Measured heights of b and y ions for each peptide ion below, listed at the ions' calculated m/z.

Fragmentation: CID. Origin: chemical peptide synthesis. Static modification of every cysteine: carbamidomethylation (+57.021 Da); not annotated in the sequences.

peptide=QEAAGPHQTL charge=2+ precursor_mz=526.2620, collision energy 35
- 233.1496,8 <y2>
- 258.1085,12 <b2>
- 298.1635,1 <y5(2+)>
- 326.6743,4 <y6(2+)>
- 329.1456,8 <b3>
- 346.1616,1 <b7(2+)>
- 361.2082,4 <y3>
- 362.1928,16 <y7(2+)>
- 397.7114,13 <y8(2+)>
- 400.1827,7 <b4>
- 410.1908,3 <b8(2+)>
- 457.2041,2 <b5>
- 460.7147,41 <b9(2+)>
- 462.2327,1 <y9(2+)>
- 498.2671,8 <y4>
- 554.2569,1 <b6>
- 595.3198,24 <y5>
- 652.3413,100 <y6>
- 691.3158,3 <b7>
- 723.3784,31 <y7>
- 794.4155,28 <y8>
- 819.3744,5 <b8>
- 920.4221,1 <b9>
- 923.4581,1 <y9>

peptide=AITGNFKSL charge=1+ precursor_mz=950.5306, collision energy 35
- 286.1761,2 <b3>
- 343.1976,1 <b4>
- 347.2289,11 <y3>
- 457.2405,5 <b5>
- 494.2973,10 <y4>
- 604.3090,47 <b6>
- 608.3402,3 <y5>
- 665.3617,13 <y6>
- 732.4039,25 <b7>
- 766.4094,40 <y7>
- 819.4359,100 <b8>
- 879.4935,1 <y8>

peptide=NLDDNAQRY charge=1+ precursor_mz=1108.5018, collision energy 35
- 338.1823,1 <y2>
- 458.1881,1 <b4>
- 466.2408,2 <y3>
- 537.2780,3 <y4>
- 572.2311,1 <b5>
- 643.2682,3 <b6>
- 651.3209,100 <y5>
- 766.3478,91 <y6>
- 771.3268,2 <b7>
- 881.3748,9 <y7>
- 927.4279,24 <b8>
- 994.4589,4 <y8>

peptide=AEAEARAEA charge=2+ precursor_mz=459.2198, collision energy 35
- 201.0870,51 <b2>
- 219.0975,1 <y2>
- 272.1241,12 <b3>
- 290.1347,5 <y3>
- 314.6561,2 <b6(2+)>
- 323.6614,1 <y6(2+)>
- 350.1747,4 <b7(2+)>
- 359.1799,19 <y7(2+)>
- 401.1667,26 <b4>
- 414.6960,100 <b8(2+)>
- 423.7012,4 <y8(2+)>
- 446.2358,17 <y4>
- 472.2038,4 <b5>
- 517.2729,21 <y5>
- 628.3049,15 <b6>
- 646.3155,18 <y6>
- 699.3420,11 <b7>
- 717.3526,85 <y7>
- 828.3846,6 <b8>
- 846.3952,1 <y8>